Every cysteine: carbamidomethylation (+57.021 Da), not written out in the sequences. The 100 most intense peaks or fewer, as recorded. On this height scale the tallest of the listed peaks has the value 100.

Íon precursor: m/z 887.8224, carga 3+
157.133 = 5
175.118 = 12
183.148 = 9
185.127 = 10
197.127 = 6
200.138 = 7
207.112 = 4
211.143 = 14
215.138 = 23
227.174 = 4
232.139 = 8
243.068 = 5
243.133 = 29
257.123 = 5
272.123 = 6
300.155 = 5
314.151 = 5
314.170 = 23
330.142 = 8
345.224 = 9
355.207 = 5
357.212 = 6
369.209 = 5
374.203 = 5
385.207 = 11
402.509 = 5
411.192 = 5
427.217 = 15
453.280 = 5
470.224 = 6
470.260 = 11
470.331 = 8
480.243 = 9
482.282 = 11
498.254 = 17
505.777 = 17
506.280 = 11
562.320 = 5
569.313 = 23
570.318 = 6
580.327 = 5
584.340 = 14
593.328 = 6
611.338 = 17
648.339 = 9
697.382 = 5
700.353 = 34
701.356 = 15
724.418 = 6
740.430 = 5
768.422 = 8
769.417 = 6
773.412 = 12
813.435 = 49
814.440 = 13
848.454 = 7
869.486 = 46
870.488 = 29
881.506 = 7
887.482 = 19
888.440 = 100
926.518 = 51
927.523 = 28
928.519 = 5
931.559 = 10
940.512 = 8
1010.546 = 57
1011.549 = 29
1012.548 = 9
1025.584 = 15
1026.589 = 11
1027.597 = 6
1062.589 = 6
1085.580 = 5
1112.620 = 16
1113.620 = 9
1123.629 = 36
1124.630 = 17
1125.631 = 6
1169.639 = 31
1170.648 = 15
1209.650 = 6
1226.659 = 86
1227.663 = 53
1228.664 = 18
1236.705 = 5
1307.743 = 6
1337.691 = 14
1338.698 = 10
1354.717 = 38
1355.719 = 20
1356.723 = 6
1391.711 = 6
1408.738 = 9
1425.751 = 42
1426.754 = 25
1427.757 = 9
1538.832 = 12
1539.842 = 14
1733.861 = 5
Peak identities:
175.118  y1
232.139  y2
345.224  y3
482.282  y4
569.313  y5
700.353  y6
813.435  y7
926.518  y8
1025.584  y9
1112.620  y10
1169.639  y11
1226.659  y12
1354.717  y13
1425.751  y14
1538.832  y15
243.133  b2
314.170  b3
385.207  b4
470.260  b9++
1010.546  b10
505.777  b10++
1123.629  b11
562.320  b11++
1236.705  b12
1307.743  b13
1337.691  y13-NH3
1408.738  y14-NH3
593.328  b6-NH3
215.138  a2
357.212  a4
157.133  internal-AI-CO
185.127  internal-AI
200.138  internal-AK
227.174  internal-IL
257.123  internal-AQG
272.123  internal-EAA
300.155  internal-IDA
330.142  internal-QGGS
427.217  internal-PTID
498.254  internal-PTIDA
611.338  internal-PTIDAI
506.280  b10++ isotope
570.318  y5 isotope
701.356  y6 isotope
814.440  y7 isotope
927.523  y8 isotope
928.519  y8 2nd isotope
1011.549  b10 isotope
1012.548  b10 2nd isotope
1026.589  y9 isotope
1027.597  y9 2nd isotope
1113.620  y10 isotope
1124.630  b11 isotope
1125.631  b11 2nd isotope
1170.648  y11 isotope
1227.663  y12 isotope
1228.664  y12 2nd isotope
1338.698  y13-NH3 isotope
1355.719  y13 isotope
1356.723  y13 2nd isotope
1426.754  y14 isotope
1427.757  y14 2nd isotope
1539.842  y15 isotope
Candidate peptides:
#1 IEAAKPTIDAILAQGGSVILMSHLGR	99%
Molecular formula: C117H201N33O35S
Theoretical neutral mass: 2660.4684 Da
Mass error: -8.6 ppm
Matched intensity: 73%
Source protein: Phosphoglycerate kinase (pgk, A1E5U7)

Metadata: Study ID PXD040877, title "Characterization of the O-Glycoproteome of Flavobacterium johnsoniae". Species of origin: Flavobacterium johnsoniae UW101. Experimental condition: strain: UW101; material: soluble fraction; extract: SDS-PAGE gel bands, trypsin digest. The protease here was trypsin. Measurements were performed with Orbitrap Fusion Lumos as the instrument.